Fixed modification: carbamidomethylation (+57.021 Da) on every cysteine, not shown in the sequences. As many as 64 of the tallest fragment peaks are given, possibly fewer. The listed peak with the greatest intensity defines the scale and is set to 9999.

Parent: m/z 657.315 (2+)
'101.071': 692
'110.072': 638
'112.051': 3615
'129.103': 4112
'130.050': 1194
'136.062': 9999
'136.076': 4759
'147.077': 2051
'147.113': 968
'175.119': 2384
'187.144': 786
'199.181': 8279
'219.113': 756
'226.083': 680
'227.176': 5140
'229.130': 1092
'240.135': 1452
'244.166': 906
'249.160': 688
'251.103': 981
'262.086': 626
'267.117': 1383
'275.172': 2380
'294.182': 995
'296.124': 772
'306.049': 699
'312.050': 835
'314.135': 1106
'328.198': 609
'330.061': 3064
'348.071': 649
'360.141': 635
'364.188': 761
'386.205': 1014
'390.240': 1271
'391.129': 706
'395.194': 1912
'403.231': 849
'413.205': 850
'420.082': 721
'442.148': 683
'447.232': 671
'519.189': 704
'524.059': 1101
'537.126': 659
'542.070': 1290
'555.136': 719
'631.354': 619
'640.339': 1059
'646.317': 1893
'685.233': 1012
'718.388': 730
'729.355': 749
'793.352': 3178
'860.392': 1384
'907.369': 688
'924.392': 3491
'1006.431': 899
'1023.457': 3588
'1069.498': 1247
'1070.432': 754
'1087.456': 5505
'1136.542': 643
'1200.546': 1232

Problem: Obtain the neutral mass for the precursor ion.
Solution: Neutral mass = 2 × (m/z − 1.00728) = 1312.615 Da.

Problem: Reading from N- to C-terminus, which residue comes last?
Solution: The residue is glutamine (Q).

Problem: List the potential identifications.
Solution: ILYMM[Oxidation]NEQKQ
Probability correct: 0.98

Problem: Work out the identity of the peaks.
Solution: 147.077: y1; 275.172: y2; 403.231: y3; 646.317: y5; 793.352: y6; 924.392: y7; 1087.456: y8; 1200.546: y9; 227.176: b2; 390.240: b3; 130.050: y1-17; 386.205: y3-17; 729.355: y6-64; 860.392: y7-64; 907.369: y7-17; 1023.457: y8-64; 1070.432: y8-17; 1136.542: y9-64; 199.181: a2; 262.086: int. M[Oxidation]N; 391.129: int. M[Oxidation]NE; 442.148: int. YMM[Oxidation]; 519.189: int. M[Oxidation]NEQ; 101.071: imm(Q); 136.076: imm(Y)

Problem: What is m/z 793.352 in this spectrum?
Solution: The peak at m/z 793.352 belongs to y6, i.e. the last 6 residues (MNEQKQ), charge 1+.

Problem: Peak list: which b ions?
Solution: b2 and b3.

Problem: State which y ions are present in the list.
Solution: y1, y2, y3, y5, y6, y7, y8 and y9.